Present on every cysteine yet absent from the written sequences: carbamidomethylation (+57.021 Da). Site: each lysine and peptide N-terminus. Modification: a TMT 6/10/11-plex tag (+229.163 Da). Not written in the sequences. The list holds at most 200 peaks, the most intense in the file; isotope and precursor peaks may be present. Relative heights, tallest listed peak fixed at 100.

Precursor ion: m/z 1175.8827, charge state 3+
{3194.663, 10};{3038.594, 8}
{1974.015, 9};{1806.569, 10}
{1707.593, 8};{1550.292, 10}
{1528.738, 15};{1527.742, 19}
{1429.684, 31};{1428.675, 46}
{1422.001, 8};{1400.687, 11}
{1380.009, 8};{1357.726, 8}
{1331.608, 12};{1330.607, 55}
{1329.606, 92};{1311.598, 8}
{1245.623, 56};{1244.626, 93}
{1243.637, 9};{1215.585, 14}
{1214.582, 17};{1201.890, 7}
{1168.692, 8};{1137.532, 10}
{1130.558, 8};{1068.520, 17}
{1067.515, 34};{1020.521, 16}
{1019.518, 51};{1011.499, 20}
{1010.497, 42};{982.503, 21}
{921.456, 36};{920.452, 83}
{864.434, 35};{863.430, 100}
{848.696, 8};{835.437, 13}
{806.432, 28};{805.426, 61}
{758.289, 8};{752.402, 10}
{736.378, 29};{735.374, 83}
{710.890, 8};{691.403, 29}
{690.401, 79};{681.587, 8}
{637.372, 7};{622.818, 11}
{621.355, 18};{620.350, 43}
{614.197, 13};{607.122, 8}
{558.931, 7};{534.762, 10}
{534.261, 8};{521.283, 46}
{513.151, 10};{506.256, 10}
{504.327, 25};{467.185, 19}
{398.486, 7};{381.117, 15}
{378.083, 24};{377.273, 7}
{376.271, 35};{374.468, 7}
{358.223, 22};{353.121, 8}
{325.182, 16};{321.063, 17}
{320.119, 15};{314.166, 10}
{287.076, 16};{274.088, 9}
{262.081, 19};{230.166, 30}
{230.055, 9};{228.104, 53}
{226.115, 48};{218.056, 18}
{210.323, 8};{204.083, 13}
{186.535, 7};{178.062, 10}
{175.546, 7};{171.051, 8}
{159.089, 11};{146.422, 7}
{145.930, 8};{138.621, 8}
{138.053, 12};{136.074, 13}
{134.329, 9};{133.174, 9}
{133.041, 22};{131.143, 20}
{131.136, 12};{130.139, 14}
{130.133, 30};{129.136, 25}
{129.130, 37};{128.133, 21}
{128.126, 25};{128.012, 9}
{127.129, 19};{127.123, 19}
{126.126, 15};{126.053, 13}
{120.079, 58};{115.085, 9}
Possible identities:
1) QYVDQFGFDVVTCCGYLPQVN(deam)DWQK [0.99]
Formula: C154[13C]8H235N35[15N]2O47S2
Precursor error: -14.9 ppm
Intensity explained: 81%
Bonds covered: 18 of 24
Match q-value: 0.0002
Source protein: Ketosamine-3-kinase (Fn3krp, Q8K274)
Residues: 138-162
Peak labels: 120.079 -> imm(F); 126.126 -> reporter; 127.123 -> reporter; 127.129 -> reporter; 128.126 -> reporter; 128.133 -> reporter; 129.130 -> reporter; 129.136 -> reporter; 130.133 -> reporter; 130.139 -> reporter; 131.136 -> reporter; 131.143 -> reporter; 133.041 -> imm(C(cam)); 136.074 -> imm(Y); 159.089 -> imm(W); 218.056 -> int. CG; 226.115 -> int. PQ; 230.166 -> tag ion; 262.081 -> int. TC; 314.166 -> int. DVV; 320.119 -> int. GFD; 321.063 -> int. CC; 325.182 -> int. PQV; 358.223 -> b1; 376.271 -> y1; 377.273 -> y1 13C; 378.083 -> int. CCG; 381.117 -> int. CGY; 467.185 -> int. FGFD; 504.327 -> y2; 521.283 -> b2; 620.350 -> b3; 621.355 -> b3 13C; 622.818 -> y8++; 690.401 -> y3; 691.403 -> y3 13C; 735.374 -> b4; 736.378 -> b4 13C; 805.426 -> y4; 806.432 -> y4 13C; 835.437 -> a5; 863.430 -> b5; 864.434 -> b5 13C; 920.452 -> y5; 921.456 -> y5 13C; 982.503 -> a6; 1010.497 -> b6; 1011.499 -> b6 13C; 1019.518 -> y6; 1020.521 -> y6 13C; 1067.515 -> b7; 1068.520 -> b7 13C; 1130.558 -> y7-NH3; 1214.582 -> b8; 1215.585 -> b8 13C; 1244.626 -> y8; 1245.623 -> y8 13C; 1311.598 -> b9-H2O; 1329.606 -> b9; 1330.607 -> b9 13C; 1331.608 -> b9 13C2; 1400.687 -> a10; 1428.675 -> b10; 1429.684 -> b10 13C; 1527.742 -> b11; 1528.738 -> b11 13C

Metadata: The origin of the sample is Mus musculus. Conditions of this sample: run type: fraction series; material: striatum; mixed conditions: vehicle + L-dopa and sitagliptin + L-dopa; fraction: fraction 03. enzyme=trypsin. Mass spectrometer: Orbitrap Exploris 240. Fragmentation method: HCD.